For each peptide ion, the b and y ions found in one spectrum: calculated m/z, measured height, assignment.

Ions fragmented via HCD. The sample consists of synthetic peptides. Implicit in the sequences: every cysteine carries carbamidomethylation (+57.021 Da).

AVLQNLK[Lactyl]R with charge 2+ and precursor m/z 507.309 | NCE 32
- 171.113 / 77 b2
- 175.119 / 48 y1
- 284.197 / 10 b3
- 365.714 / 9 y5++
- 375.235 / 20 y2
- 412.255 / 1 b4
- 420.253 / 2 b7++
- 422.256 / 20 y6++
- 488.319 / 19 y3
- 602.362 / 100 y4
- 639.382 / 1 b6
- 730.421 / 96 y5
- 843.505 / 94 y6
- 942.573 / 3 y7

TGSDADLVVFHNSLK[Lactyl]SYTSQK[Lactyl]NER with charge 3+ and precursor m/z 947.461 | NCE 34
- 159.076 / 33 b2
- 175.119 / 89 y1
- 361.135 / 26 b4
- 418.204 / 17 y3
- 618.321 / 42 y4
- 746.379 / 21 y5
- 833.411 / 75 y6
- 918.448 / 20 y14++
- 934.459 / 72 y7
- 1097.522 / 53 y8
- 1147.592 / 21 y18++
- 1184.554 / 100 y9
- 1384.670 / 52 y10
- 1584.786 / 36 y12
- 1698.829 / 44 y13

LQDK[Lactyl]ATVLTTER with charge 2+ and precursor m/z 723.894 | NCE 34
- 175.119 / 16 y1
- 242.150 / 26 b2
- 304.162 / 4 y2
- 357.177 / 15 b3
- 405.209 / 7 y3
- 410.232 / 1 y7++
- 471.269 / 1 b8++
- 506.257 / 20 y4
- 545.809 / 1 y9++
- 557.293 / 4 b4
- 603.322 / 1 y10++
- 619.341 / 35 y5
- 628.330 / 2 b5
- 718.409 / 25 y6
- 729.378 / 1 b6
- 819.457 / 63 y7
- 828.446 / 1 b7
- 890.494 / 71 y8
- 1090.610 / 30 y9
- 1205.637 / 100 y10
- 1333.696 / 2 y11

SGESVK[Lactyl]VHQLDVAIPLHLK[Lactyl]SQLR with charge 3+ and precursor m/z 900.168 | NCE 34
- 145.061 / 4 b2
- 175.119 / 17 y1
- 274.103 / 6 b3
- 288.203 / 6 y2
- 361.135 / 5 b4
- 477.280 / 28 y7++
- 503.294 / 8 y4
- 533.822 / 4 y8++
- 582.348 / 40 y9++
- 626.812 / 10 b11++
- 638.890 / 4 y10++
- 660.320 / 5 b6
- 703.410 / 17 y5
- 711.865 / 3 b13++
- 759.388 / 5 b7
- 816.494 / 24 y6
- 837.999 / 3 y14++
- 896.447 / 6 b8
- 902.028 / 3 y15++
- 953.553 / 24 y7
- 970.557 / 15 y16++
- 1020.092 / 5 y17++
- 1024.506 / 5 b9
- 1066.637 / 7 y8
- 1137.590 / 6 b10
- 1163.690 / 100 y9
- 1252.617 / 15 b11
- 1276.774 / 8 y10
- 1347.811 / 7 y11
- 1351.685 / 10 b12
- 1422.722 / 20 b13
- 1446.879 / 4 y12
- 1535.806 / 14 b14
- 1561.906 / 3 y13
- 1674.990 / 2 y14

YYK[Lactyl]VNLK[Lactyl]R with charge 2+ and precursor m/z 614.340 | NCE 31
- 175.119 / 59 y1
- 327.134 / 12 b2
- 375.235 / 9 y2
- 451.277 / 14 y6++
- 488.319 / 10 y3
- 527.250 / 38 b3
- 532.809 / 13 y7++
- 602.362 / 67 y4
- 626.318 / 2 b4
- 701.430 / 100 y5
- 740.361 / 3 b5
- 853.445 / 4 b6
- 901.547 / 93 y6
- 1064.610 / 20 y7

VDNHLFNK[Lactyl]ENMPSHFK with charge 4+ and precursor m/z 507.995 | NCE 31
- 147.113 / 28 y1
- 215.103 / 9 b2
- 290.148 / 24 b5++
- 294.181 / 16 y2
- 308.166 / 23 y5++
- 373.686 / 3 y6++
- 435.208 / 3 y10+++
- 472.219 / 9 b11+++
- 484.231 / 1 y11+++
- 495.229 / 8 y8++
- 518.272 / 12 y4
- 520.762 / 10 b8++
- 533.580 / 6 b13+++
- 579.289 / 24 b5
- 585.283 / 6 b9++
- 615.325 / 100 y5
- 642.304 / 6 b10++
- 643.969 / 4 y15+++
- 726.357 / 10 b6
- 746.365 / 9 y6
- 756.351 / 3 b12++
- 840.400 / 11 b7
- 860.408 / 11 y7
- 868.396 / 1 b14++
- 989.451 / 4 y8
- 1040.516 / 8 b8
- 1169.559 / 1 b9

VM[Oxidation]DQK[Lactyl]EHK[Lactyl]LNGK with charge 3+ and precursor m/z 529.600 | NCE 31
- 147.113 / 14 y1
- 204.134 / 26 y2
- 247.111 / 17 b2
- 318.177 / 26 y3
- 345.660 / 1 b5++
- 362.138 / 4 b3
- 384.722 / 5 y6++
- 431.261 / 13 y4
- 449.243 / 6 y7++
- 490.197 / 1 b4
- 549.301 / 15 y8++
- 578.769 / 2 b8++
- 613.330 / 15 y9++
- 631.377 / 15 y5
- 670.844 / 100 y10++
- 720.843 / 2 b11++
- 744.362 / 73 y11++
- 768.436 / 21 y6
- 897.479 / 15 y7
- 956.414 / 1 b7
- 1097.595 / 9 y8
- 1156.530 / 1 b8

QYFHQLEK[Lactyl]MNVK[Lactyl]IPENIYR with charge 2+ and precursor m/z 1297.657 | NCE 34
- 175.119 / 29 y1
- 292.129 / 9 b2
- 338.182 / 6 y2
- 439.198 / 12 b3
- 565.309 / 13 y4
- 576.257 / 17 b4
- 704.315 / 5 b5
- 791.405 / 100 y6
- 904.489 / 20 y7
- 946.442 / 7 b7
- 1104.605 / 26 y8
- 1146.558 / 5 b8
- 1317.716 / 22 y10
- 1448.757 / 22 y11
- 1648.873 / 18 y12
- 1777.915 / 11 y13
- 1890.999 / 8 y14

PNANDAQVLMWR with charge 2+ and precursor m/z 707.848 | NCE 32
- 175.119 / 85 y1
- 212.103 / 100 b2
- 283.140 / 35 b3
- 397.183 / 3 b4
- 416.729 / 2 y6++
- 452.247 / 1 y7++
- 492.239 / 26 y3
- 512.210 / 27 b5
- 583.247 / 5 b6
- 602.301 / 1 y10++
- 605.323 / 38 y4
- 659.322 / 1 y11++
- 704.391 / 34 y5
- 810.374 / 6 b8
- 832.450 / 38 y6
- 903.487 / 59 y7
- 923.458 / 5 b9
- 1018.514 / 17 y8
- 1054.499 / 1 b10
- 1132.557 / 35 y9
- 1203.594 / 55 y10
- 1317.637 / 34 y11

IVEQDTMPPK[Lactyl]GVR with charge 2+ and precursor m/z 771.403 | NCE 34
- 175.119 / 28 y1
- 213.160 / 30 b2
- 274.187 / 1 y2
- 331.209 / 8 y3
- 342.202 / 6 b3
- 363.219 / 8 y6++
- 470.261 / 2 b4
- 531.325 / 2 y4
- 628.378 / 10 y5
- 725.430 / 100 y6
- 817.376 / 16 b7
- 856.471 / 17 y7
- 957.519 / 20 y8
- 1072.546 / 17 y9
- 1200.604 / 4 y10
- 1329.647 / 5 y11

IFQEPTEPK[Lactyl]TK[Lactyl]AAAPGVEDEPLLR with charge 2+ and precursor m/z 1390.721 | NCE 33
- 175.119 / 14 y1
- 261.160 / 12 b2
- 288.203 / 2 y2
- 389.218 / 14 b3
- 498.340 / 31 y4
- 518.261 / 10 b4
- 627.382 / 45 y5
- 716.361 / 3 b6
- 742.409 / 14 y6
- 845.404 / 7 b7
- 871.452 / 10 y7
- 1027.542 / 6 y9
- 1124.595 / 100 y10
- 1195.632 / 30 y11
- 1196.616 / 32 y21++
- 1266.669 / 27 y12
- 1337.706 / 24 y13
- 1537.822 / 12 y14
- 1638.870 / 11 y15
- 1936.039 / 20 y17

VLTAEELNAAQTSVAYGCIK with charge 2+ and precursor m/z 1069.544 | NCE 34
- 147.113 / 15 y1
- 213.160 / 30 b2
- 260.197 / 16 y2
- 314.207 / 30 b3
- 385.245 / 7 b4
- 420.228 / 18 y3
- 477.249 / 96 y4
- 514.287 / 9 b5
- 599.300 / 5 y11++
- 640.312 / 84 y5
- 643.330 / 23 b6
- 711.349 / 100 y6
- 756.414 / 8 b7
- 810.418 / 30 y7
- 870.457 / 7 b8
- 897.450 / 53 y8
- 941.494 / 16 b9
- 998.498 / 53 y9
- 1126.556 / 42 y10
- 1197.593 / 71 y11
- 1268.630 / 54 y12
- 1382.673 / 72 y13
- 1495.757 / 26 y14
- 1624.800 / 15 y15
- 1753.843 / 8 y16

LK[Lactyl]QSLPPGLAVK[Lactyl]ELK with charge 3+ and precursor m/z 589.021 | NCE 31
- 147.113 / 80 y1
- 260.197 / 60 y2
- 314.207 / 64 b2
- 344.716 / 5 y5++
- 370.221 / 37 b6++
- 442.266 / 41 b3
- 503.800 / 2 b9++
- 513.813 / 52 y9++
- 529.298 / 35 b4
- 539.319 / 10 b10++
- 562.340 / 100 y10++
- 588.853 / 41 b11++
- 642.382 / 42 b5
- 688.424 / 18 y5
- 726.427 / 1 y13++
- 739.435 / 11 b6
- 759.461 / 34 y6
- 836.488 / 3 b7
- 872.545 / 10 y7
- 893.509 / 13 b8
- 929.567 / 32 y8
- 1006.593 / 2 b9
- 1026.619 / 81 y9
- 1077.630 / 2 b10
- 1123.672 / 11 y10

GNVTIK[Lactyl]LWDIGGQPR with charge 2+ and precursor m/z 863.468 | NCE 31
- 172.072 / 39 b2
- 175.119 / 100 y1
- 271.140 / 48 b3
- 272.172 / 19 y2
- 372.188 / 22 b4
- 400.230 / 16 y3
- 485.272 / 33 b5
- 514.273 / 26 y5
- 521.277 / 2 y9++
- 621.336 / 26 y10++
- 627.357 / 34 y6
- 742.384 / 43 y7
- 798.472 / 13 b7
- 928.464 / 81 y8
- 984.551 / 3 b8
- 1041.548 / 24 y9
- 1241.664 / 80 y10
- 1354.748 / 11 y11